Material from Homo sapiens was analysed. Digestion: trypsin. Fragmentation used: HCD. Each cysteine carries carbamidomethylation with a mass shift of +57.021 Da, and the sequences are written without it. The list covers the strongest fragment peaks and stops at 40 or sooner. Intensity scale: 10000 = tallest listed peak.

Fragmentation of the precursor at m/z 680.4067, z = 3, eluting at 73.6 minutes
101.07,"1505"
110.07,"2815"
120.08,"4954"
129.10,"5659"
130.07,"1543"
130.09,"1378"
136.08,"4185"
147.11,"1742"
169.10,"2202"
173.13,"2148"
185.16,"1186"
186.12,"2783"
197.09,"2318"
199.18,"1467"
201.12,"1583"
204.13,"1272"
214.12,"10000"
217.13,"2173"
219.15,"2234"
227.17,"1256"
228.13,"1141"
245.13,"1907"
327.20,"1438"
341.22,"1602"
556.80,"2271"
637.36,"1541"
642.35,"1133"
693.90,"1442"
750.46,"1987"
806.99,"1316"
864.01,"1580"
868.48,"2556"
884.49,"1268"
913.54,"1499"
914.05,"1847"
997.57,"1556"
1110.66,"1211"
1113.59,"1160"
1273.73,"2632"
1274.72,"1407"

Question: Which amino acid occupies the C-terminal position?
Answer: That is lysine (K).

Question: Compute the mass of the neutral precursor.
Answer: Taking the proton mass 1.00728 off the m/z and then multiplying by 3 gives 2038.198 Da.

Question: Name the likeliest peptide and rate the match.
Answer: VNVNLLIYLLNKKFYGK, probability 99%

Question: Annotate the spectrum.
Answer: 214.12 is b2, 129.10 is y1-H2O, 120.08 is immonium F, 136.08 is immonium Y, 186.12 is a2, 1273.73 is y10, 197.09 is b2-NH3, 750.46 is y12^2+, 914.05 is y15^2+ M+1, 147.11 is y1, 864.01 is y14^2+, 997.57 is y8, 637.36 is y10^2+, 913.54 is y15^2+, 199.18 is int LL-CO, 693.90 is y11^2+, 327.20 is int VNL, 130.09 is y1-NH3, 806.99 is y13^2+, 204.13 is y2, 884.49 is y7, 227.17 is int LL, 1110.66 is y9, 228.13 is int NL, 642.35 is y5

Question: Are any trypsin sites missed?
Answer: Count: 2. Location: after K12 and K13.

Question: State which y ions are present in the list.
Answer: y1, y2, y5, y7, y8, y9, y10, y11, y12, y13, y14 and y15.

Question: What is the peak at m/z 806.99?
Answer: That peak, m/z 806.99, is y13^2+: the last 13 residues (LLIYLLNKKFYGK), charge 2+.